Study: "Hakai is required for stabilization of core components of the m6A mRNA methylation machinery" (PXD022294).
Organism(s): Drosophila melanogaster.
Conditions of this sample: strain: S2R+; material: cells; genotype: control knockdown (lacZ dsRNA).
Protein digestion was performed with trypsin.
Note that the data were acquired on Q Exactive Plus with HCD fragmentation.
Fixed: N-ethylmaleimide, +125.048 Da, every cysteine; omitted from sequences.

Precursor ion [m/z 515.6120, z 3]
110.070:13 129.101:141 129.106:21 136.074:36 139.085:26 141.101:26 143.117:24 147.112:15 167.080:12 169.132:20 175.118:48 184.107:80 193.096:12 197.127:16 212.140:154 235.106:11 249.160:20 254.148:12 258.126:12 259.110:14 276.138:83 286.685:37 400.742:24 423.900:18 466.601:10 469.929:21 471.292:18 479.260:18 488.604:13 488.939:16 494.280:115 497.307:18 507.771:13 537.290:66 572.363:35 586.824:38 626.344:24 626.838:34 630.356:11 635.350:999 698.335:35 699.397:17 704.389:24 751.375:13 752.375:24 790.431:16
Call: M[Oxidation]KPVGSELDQIRR (99%)
Modifications: oxidation on M1
Calculated mass: 1543.8141 Da
Mass error: +0.1 ppm
Bonds covered: 7 of 12
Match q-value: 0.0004
Protein: Short stop, isoform H (shot, A1Z9J3)
Position in protein: 6467-6479
Observed mass: 1543.814 Da
Order taken from the database: G5-E7, L8-D9, Q10-R12
Labelled peaks: int(PV-CO) (169.132); y1+ (175.118); int(PV) (197.127); b2-CH4SO+ (212.140); int(PVG) (254.148); b2-H2O+ (258.126); b2-NH3+ (259.110); b2+ (276.138); y4++ (286.685); y6++ (400.742); y11+++ (423.900); y12+++ (466.601); prec-CH4SO+++ (494.280); y9++ (537.290); y4+ (572.363); y10++ (586.824); y11-H2O++ (626.344); y11-NH3++ (626.838); y11++ (635.350); y12++ (699.397)